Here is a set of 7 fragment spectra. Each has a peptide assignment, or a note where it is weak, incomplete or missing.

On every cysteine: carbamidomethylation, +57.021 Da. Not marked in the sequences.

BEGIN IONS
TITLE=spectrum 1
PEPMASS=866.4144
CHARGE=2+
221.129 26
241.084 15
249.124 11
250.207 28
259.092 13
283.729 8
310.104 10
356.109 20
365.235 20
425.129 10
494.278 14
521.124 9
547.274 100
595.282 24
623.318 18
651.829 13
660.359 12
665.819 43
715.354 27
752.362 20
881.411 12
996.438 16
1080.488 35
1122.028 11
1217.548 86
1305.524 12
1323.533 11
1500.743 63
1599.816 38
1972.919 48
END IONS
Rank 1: TFNTS(ph)TGGLLLPSDTK
Match confidence: very low
Other contenders: TFNTST(ph)GGLLLPSDTK - very low; TFNT(ph)STGGLLLPSDTK - very low
These differ only in where the modification sits.
Marked peaks for the first candidate: 221.129 (a2) | 249.124 (b2) | 547.274 (y5) | 660.359 (y6)

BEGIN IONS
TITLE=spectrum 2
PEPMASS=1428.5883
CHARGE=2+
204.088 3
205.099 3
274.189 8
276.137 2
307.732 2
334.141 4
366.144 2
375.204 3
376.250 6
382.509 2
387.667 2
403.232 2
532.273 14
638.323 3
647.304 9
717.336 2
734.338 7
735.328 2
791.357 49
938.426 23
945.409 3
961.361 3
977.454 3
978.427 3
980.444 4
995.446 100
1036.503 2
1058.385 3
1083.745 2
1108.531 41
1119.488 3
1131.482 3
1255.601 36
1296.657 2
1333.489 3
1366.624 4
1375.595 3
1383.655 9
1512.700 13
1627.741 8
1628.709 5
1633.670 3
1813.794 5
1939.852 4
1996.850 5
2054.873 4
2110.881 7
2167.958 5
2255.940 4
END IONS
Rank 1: AVFGESGGGGGS(ph)GEDEQFLGFGSDEEVR
Match confidence: moderate
Other contenders: AVFGES(ph)GGGGGSGEDEQFLGFGSDEEVR - very low
These differ only in where the modification sits.
Marked peaks for the first candidate: 205.099 (internal-FG) | 274.189 (y2) | 276.137 (internal-QF) | 334.141 (internal-FGE) | 375.204 (b4) | 403.232 (y3) | 532.273 (y4) | 647.304 (y5) | 734.338 (y6) | 791.357 (y7) | 938.426 (y8) | 945.409 (b12-H3PO4) | 978.427 (y9-NH3) | 995.446 (y9) | 1108.531 (y10) | 1131.482 (b14-H3PO4) | 1255.601 (y11) | 1366.624 (y12-NH3) | 1383.655 (y12) | 1512.700 (y13) | 1627.741 (y14) | 1813.794 (y16) | 1939.852 (y18-H3PO4) | 1996.850 (y19-H3PO4)

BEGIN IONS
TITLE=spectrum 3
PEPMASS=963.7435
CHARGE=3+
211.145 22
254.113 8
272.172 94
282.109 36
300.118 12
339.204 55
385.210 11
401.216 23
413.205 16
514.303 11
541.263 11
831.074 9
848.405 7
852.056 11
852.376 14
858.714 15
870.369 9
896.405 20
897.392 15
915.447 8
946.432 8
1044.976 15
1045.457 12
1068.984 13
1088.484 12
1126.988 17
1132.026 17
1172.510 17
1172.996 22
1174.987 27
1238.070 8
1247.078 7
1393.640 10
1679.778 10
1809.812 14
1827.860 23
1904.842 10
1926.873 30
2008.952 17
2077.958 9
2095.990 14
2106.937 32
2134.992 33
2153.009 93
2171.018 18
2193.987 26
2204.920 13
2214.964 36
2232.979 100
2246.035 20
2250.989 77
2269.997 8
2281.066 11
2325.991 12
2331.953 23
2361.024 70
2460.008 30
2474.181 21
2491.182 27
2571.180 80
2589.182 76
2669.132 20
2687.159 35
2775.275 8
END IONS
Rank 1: DSPLQGSGQQNSQAGQRNS(ph)TS(ph)SIEPR
Match confidence: very low
Other contenders: DSPLQGSGQQNSQAGQRNSTS(ph)S(ph)IEPR - very low; DSPLQGSGQQNSQAGQRNST(ph)S(ph)SIEPR - very low; DSPLQGSGQQNSQAGQRNS(ph)TSS(ph)IEPR - very low
These differ only in where the modification sits.
Marked peaks for the first candidate: 272.172 (y2) | 282.109 (b3-H2O) | 300.118 (b3) | 339.204 (internal-PLQ) | 385.210 (a4) | 401.216 (y3) | 413.205 (b4) | 514.303 (y4) | 541.263 (b5) | 852.376 (b9-H2O) | 897.392 (y16-H3PO4^2+) | 1174.987 (y21^2+) | 1393.640 (y12-H3PO4) | 2106.937 (y19-H3PO4) | 2193.987 (y20-H3PO4) | 2204.920 (y19) | 2250.989 (y21-H3PO4) | 2331.953 (y21-NH3) | 2460.008 (y22-NH3) | 2589.182 (y24-H3PO4) | 2669.132 (y24-H2O) | 2687.159 (y24)

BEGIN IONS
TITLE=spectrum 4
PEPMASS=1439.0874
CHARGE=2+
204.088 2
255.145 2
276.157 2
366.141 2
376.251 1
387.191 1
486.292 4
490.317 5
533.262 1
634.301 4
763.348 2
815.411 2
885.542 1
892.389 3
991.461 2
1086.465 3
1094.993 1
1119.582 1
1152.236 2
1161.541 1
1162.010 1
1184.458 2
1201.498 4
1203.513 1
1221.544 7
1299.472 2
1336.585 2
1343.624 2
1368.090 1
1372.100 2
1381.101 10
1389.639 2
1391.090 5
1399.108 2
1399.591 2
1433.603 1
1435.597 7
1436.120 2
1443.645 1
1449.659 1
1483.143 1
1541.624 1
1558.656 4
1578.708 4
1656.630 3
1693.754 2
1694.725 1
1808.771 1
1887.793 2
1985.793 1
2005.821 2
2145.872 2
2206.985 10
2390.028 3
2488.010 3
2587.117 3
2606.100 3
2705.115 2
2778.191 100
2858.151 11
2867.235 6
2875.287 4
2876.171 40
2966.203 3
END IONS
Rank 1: T(ph)ATDSDERIDDEIDTEVEETQEEK
Match confidence: low
Other contenders: TAT(ph)DSDERIDDEIDTEVEETQEEK - very low; TATDS(ph)DERIDDEIDTEVEETQEEK - very low
These differ only in where the modification sits.
Marked peaks for the first candidate: 276.157 (y2) | 387.191 (y3-H2O) | 533.262 (y4) | 634.301 (y5) | 763.348 (y6) | 892.389 (y7) | 991.461 (y8) | 1086.465 (b10-H3PO4) | 1094.993 (y18-H2O^2+) | 1184.458 (b10) | 1201.498 (b11-H3PO4) | 1221.544 (y10) | 1299.472 (b11) | 1336.585 (y11) | 1443.645 (b13-H3PO4) | 1449.659 (y12) | 1541.624 (b13) | 1558.656 (b14-H3PO4) | 1578.708 (y13) | 1656.630 (b14) | 1693.754 (y14) | 1808.771 (y15) | 1887.793 (b17-H3PO4) | 1985.793 (b17) | 2145.872 (b19-H3PO4) | 2206.985 (y18)

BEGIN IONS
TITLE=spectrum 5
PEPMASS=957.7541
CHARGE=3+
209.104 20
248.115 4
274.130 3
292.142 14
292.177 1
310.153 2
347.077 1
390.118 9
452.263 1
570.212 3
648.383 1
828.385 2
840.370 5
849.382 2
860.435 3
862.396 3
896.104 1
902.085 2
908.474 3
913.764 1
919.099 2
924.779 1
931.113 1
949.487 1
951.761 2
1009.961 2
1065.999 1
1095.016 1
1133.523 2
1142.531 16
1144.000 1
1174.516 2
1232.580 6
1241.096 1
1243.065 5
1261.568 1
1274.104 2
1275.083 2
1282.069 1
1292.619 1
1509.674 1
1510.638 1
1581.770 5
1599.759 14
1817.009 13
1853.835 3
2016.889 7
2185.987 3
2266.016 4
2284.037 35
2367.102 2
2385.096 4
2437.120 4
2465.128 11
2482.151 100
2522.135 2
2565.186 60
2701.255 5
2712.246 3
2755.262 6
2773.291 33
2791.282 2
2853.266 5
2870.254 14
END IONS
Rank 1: AHT(ph)PTPGIYMGRPTHSGGGGGGGGGGGGGGGGR
Match confidence: high
Other contenders: none close
Marked peaks: 209.104 (b2) | 292.142 (b3-H3PO4) | 390.118 (b3) | 570.212 (b5-H2O) | 840.370 (b15-H2O^2+) | 849.382 (b15^2+) | 951.761 (prec-H2O^3+) | 1133.523 (y28-H2O^2+) | 1142.531 (y28^2+) | 1174.516 (y18) | 1232.580 (y30-H2O^2+) | 1243.065 (b30-H3PO4^2+) | 1509.674 (y21) | 1853.835 (y24) | 2016.889 (y25) | 2266.016 (y28-H2O) | 2284.037 (y28) | 2367.102 (y29-H2O) | 2385.096 (y29) | 2465.128 (y30-NH3) | 2482.151 (y30) | 2565.186 (y31-H3PO4)

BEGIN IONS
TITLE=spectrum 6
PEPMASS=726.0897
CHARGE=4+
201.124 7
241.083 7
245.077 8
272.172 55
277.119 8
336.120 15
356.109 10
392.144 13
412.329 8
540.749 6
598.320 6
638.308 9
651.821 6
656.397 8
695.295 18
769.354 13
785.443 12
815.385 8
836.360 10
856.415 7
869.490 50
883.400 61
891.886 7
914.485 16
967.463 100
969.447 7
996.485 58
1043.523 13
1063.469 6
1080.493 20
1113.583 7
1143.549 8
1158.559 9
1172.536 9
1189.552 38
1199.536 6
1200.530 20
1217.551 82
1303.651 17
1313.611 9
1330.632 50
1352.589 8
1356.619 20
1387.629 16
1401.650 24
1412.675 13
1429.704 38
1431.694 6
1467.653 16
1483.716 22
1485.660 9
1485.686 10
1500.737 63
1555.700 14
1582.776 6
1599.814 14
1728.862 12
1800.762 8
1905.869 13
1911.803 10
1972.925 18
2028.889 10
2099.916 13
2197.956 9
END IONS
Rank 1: KPPEADMNIFEDIGDYVPSTTKT(ph)PR
Match confidence: low
Other contenders: KPPEADMNIFEDIGDYVPSTT(ph)KTPR - very low; KPPEADMNIFEDIGDYVPST(ph)TKTPR - very low; KPPEADMNIFEDIGDYVPS(ph)TTKTPR - very low
These differ only in where the modification sits.
Marked peaks for the first candidate: 272.172 (y2) | 336.120 (internal-GDY) | 392.144 (internal-FED) | 638.308 (b6) | 769.354 (b7) | 815.385 (y14^2+) | 869.490 (y8-H3PO4) | 883.400 (b8) | 967.463 (y8) | 996.485 (b9) | 1143.549 (b10) | 1303.651 (y12-H3PO4) | 1387.629 (b12) | 1401.650 (y12) | 1905.869 (y16)

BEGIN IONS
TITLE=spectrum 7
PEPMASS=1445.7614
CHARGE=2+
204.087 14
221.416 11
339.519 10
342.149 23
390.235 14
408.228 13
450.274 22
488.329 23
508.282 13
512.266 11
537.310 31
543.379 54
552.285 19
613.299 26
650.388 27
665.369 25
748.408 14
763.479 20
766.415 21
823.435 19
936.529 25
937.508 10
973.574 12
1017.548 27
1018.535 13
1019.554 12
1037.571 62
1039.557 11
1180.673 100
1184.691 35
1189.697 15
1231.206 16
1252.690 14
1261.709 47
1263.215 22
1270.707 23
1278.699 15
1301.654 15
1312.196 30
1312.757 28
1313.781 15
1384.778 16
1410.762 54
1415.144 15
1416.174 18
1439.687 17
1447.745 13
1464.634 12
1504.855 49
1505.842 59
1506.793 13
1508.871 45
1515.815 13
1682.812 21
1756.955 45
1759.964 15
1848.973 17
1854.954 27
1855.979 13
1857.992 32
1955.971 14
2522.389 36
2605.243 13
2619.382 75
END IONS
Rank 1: AVTPPM(ox)PLLTPAT(ph)PGGLPPAAAVAAAAATAK
Match confidence: high
Other contenders: none close
Marked peaks: 342.149 (internal-PPM(ox)) | 390.235 (y4) | 408.228 (internal-PPAAA) | 552.285 (internal-PPM(ox)PL) | 613.299 (b6) | 665.369 (internal-PPM(ox)PLL) | 823.435 (b8) | 936.529 (b9) | 973.574 (b10-CH4SO) | 1019.554 (b10-H2O) | 1037.571 (b10) | 1180.673 (y14) | 1301.654 (y28-NH3^2+) | 1504.855 (y18) | 2619.382 (y28)

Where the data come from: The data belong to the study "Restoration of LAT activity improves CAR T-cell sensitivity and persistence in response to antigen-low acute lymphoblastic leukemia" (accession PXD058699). The specimen is from Homo sapiens. Protein digestion was performed with trypsin. Instrument: Q Exactive HF-X. Fragment peaks have been charge-reduced to 1+ wherever their charge could be determined.